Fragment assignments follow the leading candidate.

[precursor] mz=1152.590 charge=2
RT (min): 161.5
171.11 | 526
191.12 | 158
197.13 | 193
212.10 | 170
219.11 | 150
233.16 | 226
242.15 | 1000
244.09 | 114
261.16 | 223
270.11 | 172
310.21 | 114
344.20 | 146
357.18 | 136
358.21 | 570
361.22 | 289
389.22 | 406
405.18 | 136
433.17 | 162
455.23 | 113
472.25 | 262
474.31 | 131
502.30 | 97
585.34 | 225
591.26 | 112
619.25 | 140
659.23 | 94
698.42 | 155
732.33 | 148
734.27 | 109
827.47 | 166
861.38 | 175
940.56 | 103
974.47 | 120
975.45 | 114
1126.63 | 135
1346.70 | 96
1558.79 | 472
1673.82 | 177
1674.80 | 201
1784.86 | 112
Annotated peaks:
261.16  y2
358.21  y3
472.25  y4
585.34  y5
698.42  y6
827.47  y7
940.56  y8
1126.63  y9
1346.70  y11
1558.79  y13
1673.82  y14
171.11  b2
242.15  b3
389.22  b4
502.30  b5
455.23  y4-NH3
1784.86  y15-NH3
361.22  a4
474.31  a5
191.12  internal AF-CO
212.10  internal NP
219.11  internal AF
244.09  internal QD
270.11  internal PDG
357.18  internal IQD
433.17  internal PDGY
619.25  internal PDGYW
732.33  internal PDGYWI
Peptide: GLAFIQDPDGYWIEILNPNK via the M+1 peak
Chance of being right: 0.90
Theoretical neutral mass: 2302.1634 Da; Bond coverage: 15 of 19; Order not shown by the fragments: G1-L2, P8-D9, G10-Y11, N19-K20

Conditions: This sample is of Homo sapiens origin. Sample conditions: strain: HEK-293; material: cells. Digestion of the proteins employed trypsin. The experiment used HCD for fragmentation.